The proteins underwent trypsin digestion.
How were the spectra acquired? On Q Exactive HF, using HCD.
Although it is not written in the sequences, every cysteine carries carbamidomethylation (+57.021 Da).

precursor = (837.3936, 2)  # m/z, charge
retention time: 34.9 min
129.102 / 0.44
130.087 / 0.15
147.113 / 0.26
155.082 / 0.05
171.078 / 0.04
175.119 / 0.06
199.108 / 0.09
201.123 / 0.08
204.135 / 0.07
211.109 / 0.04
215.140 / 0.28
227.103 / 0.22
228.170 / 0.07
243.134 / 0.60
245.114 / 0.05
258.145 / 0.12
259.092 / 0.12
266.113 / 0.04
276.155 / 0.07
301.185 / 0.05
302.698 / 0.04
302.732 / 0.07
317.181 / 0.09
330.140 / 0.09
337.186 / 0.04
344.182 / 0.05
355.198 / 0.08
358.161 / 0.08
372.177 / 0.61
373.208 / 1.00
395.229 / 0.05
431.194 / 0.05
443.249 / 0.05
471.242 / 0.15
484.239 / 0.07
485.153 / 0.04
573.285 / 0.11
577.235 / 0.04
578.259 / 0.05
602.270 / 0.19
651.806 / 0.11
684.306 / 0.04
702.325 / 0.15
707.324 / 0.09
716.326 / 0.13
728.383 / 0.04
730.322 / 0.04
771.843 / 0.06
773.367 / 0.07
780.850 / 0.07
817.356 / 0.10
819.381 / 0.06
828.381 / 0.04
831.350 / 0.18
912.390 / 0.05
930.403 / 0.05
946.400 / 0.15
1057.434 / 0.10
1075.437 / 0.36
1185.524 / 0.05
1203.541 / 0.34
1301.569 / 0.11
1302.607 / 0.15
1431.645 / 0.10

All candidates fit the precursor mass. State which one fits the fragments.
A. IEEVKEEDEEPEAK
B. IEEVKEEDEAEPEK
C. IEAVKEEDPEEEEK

The answer is B. b and y ions with a match: 17 for A, 20 for B and 6 for C.

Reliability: confident
Explained peaks:
- y1-H2O+, 129.102
- y1-NH3+, 130.087
- y1+, 147.113
- EP-CO internal, 199.108
- a2+, 215.140
- EP internal, 227.103
- VK internal, 228.170
- b2+, 243.134
- y2-H2O+, 258.145
- EE internal, 259.092
- y2+, 276.155
- a3+, 344.182
- y3-H2O+, 355.198
- EEV internal, 358.161
- b3+, 372.177
- y3+, 373.208
- a4+, 443.249
- b4+, 471.242
- y4-H2O+, 484.239
- y5+, 573.285
- b10-NH3++, 578.259
- y10++, 602.270
- y11++, 651.806
- y6+, 702.325
- y12-H2O++, 707.324
- y12++, 716.326
- b6+, 728.383
- y13-H2O++, 771.843
- y13++, 780.850
- y7+, 817.356
- p-H2O++, 828.381
- y8+, 946.400
- y9-H2O+, 1057.434
- y9+, 1075.437
- y10-H2O+, 1185.524
- y10+, 1203.541
- b11+, 1301.569
- y11+, 1302.607
- y12+, 1431.645